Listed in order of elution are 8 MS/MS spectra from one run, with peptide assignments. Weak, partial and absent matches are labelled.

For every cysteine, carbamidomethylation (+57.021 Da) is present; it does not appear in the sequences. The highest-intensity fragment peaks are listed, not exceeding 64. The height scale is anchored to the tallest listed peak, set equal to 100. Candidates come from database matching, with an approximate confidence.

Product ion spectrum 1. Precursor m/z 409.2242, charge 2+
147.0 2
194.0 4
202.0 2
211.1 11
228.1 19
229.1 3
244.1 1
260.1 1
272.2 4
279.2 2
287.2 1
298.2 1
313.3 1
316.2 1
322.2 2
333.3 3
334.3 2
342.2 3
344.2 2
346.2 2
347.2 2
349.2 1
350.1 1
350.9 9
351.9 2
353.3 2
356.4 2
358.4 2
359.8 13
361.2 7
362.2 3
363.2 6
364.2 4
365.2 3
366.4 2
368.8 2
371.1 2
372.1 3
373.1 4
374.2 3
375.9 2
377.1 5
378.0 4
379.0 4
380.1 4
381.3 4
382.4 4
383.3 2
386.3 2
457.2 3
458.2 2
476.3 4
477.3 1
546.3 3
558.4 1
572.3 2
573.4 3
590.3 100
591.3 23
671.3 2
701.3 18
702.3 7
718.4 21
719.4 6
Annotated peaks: y1 at 147.0 | y3 at 361.2 | y4 at 476.3 | y5 at 590.3 | y6 at 718.4 | y6^2 at 359.8 | b2 at 228.1 | b3 at 342.2 | b4 at 457.2 | b6 at 671.3 | y5-NH3 at 573.4 | y6-NH3 at 701.3 | y6-H2O^2 at 350.9 | b2-NH3 at 211.1 | y4 13C at 477.3 | y5 13C at 591.3 | y6-NH3 13C at 702.3 | y6 13C at 719.4
Candidate: VQNDTIK
Assignment confidence: 95%
PTMs: none | Precursor error: -0.3 ppm

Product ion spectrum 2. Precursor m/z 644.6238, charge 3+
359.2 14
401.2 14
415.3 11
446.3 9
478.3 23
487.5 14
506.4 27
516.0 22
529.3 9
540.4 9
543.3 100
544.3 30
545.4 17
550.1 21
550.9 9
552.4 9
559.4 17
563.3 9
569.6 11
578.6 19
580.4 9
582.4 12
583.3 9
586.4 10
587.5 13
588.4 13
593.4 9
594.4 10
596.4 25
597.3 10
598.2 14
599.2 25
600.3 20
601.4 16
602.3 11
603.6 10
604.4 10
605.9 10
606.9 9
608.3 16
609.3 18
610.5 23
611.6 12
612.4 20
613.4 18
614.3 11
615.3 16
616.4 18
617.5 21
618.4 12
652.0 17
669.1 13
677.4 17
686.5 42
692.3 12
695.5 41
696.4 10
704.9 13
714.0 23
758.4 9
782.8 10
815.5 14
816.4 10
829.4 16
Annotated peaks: no assignments
Candidate: not identified

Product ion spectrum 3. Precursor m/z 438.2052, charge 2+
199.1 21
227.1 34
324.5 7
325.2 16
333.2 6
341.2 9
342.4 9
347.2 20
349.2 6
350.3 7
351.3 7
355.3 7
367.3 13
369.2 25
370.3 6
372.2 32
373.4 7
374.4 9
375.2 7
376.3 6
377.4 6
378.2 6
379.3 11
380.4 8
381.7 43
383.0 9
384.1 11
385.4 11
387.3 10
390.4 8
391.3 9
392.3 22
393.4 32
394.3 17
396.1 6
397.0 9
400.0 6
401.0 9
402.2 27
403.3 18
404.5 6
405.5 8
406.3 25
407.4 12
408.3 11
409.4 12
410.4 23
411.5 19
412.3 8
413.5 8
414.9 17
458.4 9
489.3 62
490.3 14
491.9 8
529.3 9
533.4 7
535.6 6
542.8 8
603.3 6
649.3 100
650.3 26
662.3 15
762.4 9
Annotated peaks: no assignments
Candidate: unknown

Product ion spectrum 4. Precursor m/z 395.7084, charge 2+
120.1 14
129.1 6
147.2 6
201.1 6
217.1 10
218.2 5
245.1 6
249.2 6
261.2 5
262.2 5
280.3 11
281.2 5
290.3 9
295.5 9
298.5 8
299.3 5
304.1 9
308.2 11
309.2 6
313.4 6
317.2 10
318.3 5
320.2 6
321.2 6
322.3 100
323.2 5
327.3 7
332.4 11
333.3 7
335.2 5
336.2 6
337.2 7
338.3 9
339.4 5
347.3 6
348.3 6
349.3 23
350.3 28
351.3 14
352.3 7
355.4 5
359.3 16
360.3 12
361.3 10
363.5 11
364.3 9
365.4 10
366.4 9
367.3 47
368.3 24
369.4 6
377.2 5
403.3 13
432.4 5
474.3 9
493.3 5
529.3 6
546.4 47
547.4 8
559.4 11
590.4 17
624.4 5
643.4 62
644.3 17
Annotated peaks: y1 at 147.2 | y2 at 218.2 | y3 at 317.2 | y4 at 432.4 | y5 at 546.4 | y6 at 643.4 | y6^2 at 322.3 | b2 at 245.1 | b3 at 359.3 | b4 at 474.3 | y1-H2O at 129.1 | y2-NH3 at 201.1 | y5-NH3 at 529.3 | a2 at 217.1 | y5 13C at 547.4
Candidate: FPNDVAK
Assignment confidence: 95%
PTMs: none | Precursor error: +0.2 ppm

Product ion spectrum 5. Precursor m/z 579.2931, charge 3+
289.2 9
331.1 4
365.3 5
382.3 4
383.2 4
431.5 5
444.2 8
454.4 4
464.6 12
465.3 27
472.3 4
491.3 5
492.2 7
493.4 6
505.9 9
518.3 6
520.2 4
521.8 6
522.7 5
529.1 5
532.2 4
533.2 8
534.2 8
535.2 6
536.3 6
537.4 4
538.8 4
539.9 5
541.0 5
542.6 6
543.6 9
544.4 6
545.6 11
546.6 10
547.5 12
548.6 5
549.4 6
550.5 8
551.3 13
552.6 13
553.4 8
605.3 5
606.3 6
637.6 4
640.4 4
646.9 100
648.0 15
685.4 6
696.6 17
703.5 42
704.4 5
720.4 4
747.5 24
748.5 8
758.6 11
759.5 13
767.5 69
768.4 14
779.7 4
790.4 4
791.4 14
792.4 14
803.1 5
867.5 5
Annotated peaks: y6 at 720.4 | y7 at 791.4 | y9^2 at 534.2 | y11^2 at 646.9 | y12^2 at 703.5 | y13^2 at 767.5 | b3 at 331.1 | y13-H2O^2 at 758.6
Candidate: TTQIPQYLAEHGYSK
Assignment confidence: 95%
PTMs: none | Precursor error: -0.1 ppm

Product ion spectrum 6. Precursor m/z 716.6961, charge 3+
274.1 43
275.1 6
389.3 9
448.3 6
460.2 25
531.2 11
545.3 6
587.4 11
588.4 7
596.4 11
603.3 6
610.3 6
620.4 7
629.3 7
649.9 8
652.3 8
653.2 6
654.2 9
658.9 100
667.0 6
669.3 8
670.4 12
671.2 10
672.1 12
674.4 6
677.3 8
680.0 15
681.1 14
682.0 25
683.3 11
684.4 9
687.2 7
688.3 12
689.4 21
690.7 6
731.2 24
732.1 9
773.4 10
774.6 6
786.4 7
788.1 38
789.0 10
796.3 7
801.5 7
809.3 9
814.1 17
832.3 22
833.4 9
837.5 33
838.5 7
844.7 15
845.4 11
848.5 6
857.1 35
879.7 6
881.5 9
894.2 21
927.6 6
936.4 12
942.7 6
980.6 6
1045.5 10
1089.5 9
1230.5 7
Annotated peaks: y4 at 460.2 | y5 at 531.2 | y7 at 773.4 | y8 at 936.4 | y11^2 at 610.3 | y12^2 at 658.9 | y16^2 at 857.1 | b8 at 731.2 | b9 at 832.3 | b14^2 at 688.3 | b16^2 at 809.3 | b17^2 at 845.4 | y12-H2O^2 at 649.9 | b8 13C at 732.1 | y7 13C at 774.6 | b9 13C at 833.4
Candidate: GGFSSPVVTPPSVYNQAPSTR
Assignment confidence: 90%
PTMs: none | Precursor error: +0.8 ppm

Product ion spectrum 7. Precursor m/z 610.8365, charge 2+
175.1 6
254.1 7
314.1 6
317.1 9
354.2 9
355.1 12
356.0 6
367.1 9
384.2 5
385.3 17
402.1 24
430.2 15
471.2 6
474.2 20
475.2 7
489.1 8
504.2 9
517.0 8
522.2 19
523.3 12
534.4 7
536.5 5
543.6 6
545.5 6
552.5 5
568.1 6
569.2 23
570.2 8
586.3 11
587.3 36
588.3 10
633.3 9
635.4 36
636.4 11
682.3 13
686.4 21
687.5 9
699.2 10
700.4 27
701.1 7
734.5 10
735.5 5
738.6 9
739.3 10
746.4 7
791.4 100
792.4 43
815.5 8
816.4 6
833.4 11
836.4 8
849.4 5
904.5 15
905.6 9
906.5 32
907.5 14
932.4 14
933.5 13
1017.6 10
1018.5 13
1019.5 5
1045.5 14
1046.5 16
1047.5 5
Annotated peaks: y4 at 385.3 | y5 at 522.2 | y6 at 635.4 | y7 at 734.5 | y8 at 791.4 | y9 at 904.5 | y10 at 1018.5 | b3 at 317.1 | b4 at 430.2 | b6 at 586.3 | b7 at 699.2 | b8 at 836.4 | b10 at 1046.5 | y5-H2O at 504.2 | b6-H2O at 568.1 | b6-NH3 at 569.2 | b7-NH3 at 682.3 | a4 at 402.1 | b6-NH3 13C at 570.2 | y6 13C at 636.4 | y7 13C at 735.5 | y8 13C at 792.4 | y9 13C at 905.6 | y10 13C at 1019.5 | b10 13C at 1047.5
Candidate: SDNIGVIHPIGV
Assignment confidence: 99%
PTMs: none | Precursor error: +1.9 ppm

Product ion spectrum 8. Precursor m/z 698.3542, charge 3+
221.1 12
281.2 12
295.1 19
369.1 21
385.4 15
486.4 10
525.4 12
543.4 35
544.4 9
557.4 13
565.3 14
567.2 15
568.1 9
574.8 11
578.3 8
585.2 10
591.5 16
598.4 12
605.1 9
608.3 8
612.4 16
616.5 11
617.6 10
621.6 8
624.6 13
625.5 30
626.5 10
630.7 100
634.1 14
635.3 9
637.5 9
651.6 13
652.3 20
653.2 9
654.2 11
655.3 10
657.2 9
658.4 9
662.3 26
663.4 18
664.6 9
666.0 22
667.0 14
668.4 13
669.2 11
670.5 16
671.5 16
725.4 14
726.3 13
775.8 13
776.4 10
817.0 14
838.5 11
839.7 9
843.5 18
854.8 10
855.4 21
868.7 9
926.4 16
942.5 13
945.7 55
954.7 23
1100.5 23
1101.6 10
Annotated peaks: y3 at 385.4 | y4 at 486.4 | y5 at 543.4 | y6 at 630.7 | y17^2 at 954.7 | b6 at 625.5 | b8 at 843.5 | b9 at 942.5 | y5-H2O at 525.4 | y17-H2O^2 at 945.7 | a7 at 668.4 | y5 13C at 544.4 | b6 13C at 626.5
Candidate: ANPDQVAFVTCFISGTPLR
Assignment confidence: 99%
PTMs: only the fixed ones | Precursor error: -0.2 ppm

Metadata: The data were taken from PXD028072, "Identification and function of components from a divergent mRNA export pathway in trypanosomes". In terms of species, the sample is from Trypanosoma cruzi Dm28c. Conditions of this sample: strain: Dm28c; treatment: pull-down bait TcSub2. Proteolysis was carried out with trypsin. The instrument was LTQ Orbitrap XL ETD. Expect fragment mass errors of up to 0.5 m/z.